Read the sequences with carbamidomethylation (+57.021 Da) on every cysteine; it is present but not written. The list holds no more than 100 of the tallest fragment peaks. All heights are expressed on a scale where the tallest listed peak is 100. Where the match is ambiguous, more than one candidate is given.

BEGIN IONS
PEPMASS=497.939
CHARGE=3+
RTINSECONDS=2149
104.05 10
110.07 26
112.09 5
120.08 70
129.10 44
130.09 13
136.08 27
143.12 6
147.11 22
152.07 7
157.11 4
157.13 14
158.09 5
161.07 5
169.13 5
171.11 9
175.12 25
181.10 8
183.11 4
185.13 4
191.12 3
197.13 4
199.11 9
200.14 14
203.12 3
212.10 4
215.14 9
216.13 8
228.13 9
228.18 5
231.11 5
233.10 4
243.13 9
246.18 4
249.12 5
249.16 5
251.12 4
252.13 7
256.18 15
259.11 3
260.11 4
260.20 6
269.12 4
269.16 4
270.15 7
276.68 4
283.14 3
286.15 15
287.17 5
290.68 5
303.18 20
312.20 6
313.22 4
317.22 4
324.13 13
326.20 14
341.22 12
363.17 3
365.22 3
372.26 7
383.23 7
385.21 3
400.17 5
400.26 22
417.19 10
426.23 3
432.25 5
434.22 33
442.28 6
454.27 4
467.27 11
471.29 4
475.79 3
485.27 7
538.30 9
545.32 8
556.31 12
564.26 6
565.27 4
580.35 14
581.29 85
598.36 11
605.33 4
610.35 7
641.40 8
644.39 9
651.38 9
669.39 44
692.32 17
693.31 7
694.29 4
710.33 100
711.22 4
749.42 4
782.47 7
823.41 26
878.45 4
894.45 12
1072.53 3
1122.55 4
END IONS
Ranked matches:
  SKAIPTAIEFMQR | near certain
Theoretical neutral mass: 1490.7915 Da | Matched intensity: 62% | Backbone bonds with an ion: 11 of 12 | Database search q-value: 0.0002
Assignments: 104.05: imm(M); 112.09: imm(R-NH3); 120.08: imm(F); 157.11: y1-H2O; 157.13: int AI-CO; 158.09: y1-NH3; 175.12: y1; 185.13: int AI; 199.11: b2-NH3; 200.14: int KA; 215.14: int IE-CO; 216.13: b2; 243.13: int IE; 249.16: b5++; 260.11: int MQ; 269.16: b3-H2O; 270.15: b3-NH3; 286.15: y2-NH3; 287.17: b3; 290.68: b6-H2O++; 303.18: y2; 313.22: int KAI; 326.20: b7-H2O++; 372.26: a4; 383.23: b4-NH3; 400.26: b4; 417.19: y3-NH3; 426.23: y11+++; 434.22: y3; 564.26: y4-NH3; 580.35: b6-H2O; 581.29: y4; 598.36: b6; 641.40: a7; 651.38: b7-H2O; 669.39: b7; 692.32: y5-H2O; 693.31: y5-NH3; 710.33: y5; 782.47: b8; 823.41: y6; 894.45: y7

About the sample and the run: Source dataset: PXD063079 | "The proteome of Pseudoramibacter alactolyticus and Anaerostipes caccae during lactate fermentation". The study's record names Anaerostipes caccae and Pseudoramibacter alactolyticus. Digestion was done with trypsin. The measurements used Q Exactive as the mass spectrometer and HCD for fragmentation.